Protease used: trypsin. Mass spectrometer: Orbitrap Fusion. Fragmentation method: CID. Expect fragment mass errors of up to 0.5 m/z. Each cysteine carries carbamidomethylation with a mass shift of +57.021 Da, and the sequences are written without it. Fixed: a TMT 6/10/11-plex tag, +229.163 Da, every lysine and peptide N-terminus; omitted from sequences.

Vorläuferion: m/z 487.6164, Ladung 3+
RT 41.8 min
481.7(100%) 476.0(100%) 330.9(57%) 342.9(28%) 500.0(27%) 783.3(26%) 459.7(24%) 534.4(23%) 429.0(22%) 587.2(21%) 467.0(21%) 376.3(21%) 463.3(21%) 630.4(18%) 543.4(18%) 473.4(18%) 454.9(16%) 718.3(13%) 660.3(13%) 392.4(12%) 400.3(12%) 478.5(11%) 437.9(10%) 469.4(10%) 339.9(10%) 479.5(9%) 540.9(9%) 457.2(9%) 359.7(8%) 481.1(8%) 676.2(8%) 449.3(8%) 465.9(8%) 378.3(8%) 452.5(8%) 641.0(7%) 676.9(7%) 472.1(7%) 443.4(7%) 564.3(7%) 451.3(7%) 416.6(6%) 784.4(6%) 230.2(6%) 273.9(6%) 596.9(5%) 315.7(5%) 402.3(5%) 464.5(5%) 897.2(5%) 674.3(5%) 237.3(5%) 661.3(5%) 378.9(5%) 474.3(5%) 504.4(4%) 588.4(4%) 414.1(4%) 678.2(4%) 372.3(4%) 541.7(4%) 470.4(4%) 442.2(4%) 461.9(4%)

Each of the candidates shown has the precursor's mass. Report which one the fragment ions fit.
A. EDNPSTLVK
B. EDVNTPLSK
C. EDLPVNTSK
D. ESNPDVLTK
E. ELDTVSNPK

C
Matching b and y ions: 4 for A, 4 for B, 11 for C, 4 for D and 8 for E.

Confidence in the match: 0.99
Annotation:
| m/z | ion |
|---|---|
| 330.9 | y4-H2O++ or a1+ |
| 339.9 | y4++ |
| 342.9 | b4++ |
| 376.3 | y1+ |
| 392.4 | b5++ |
| 437.9 | y6++ |
| 449.3 | b6++ |
| 463.3 | y2+ |
| 464.5 | y2+ 13C |
| 481.7 | precursor-H2O+++ |
| 500.0 | b7++ |
| 534.4 | b8-H2O++ |
| 564.3 | y3+ |
| 587.2 | b3+ |
| 588.4 | b3+ 13C |
| 678.2 | y4+ |
| 783.3 | b5+ |
| 784.4 | b5+ 13C |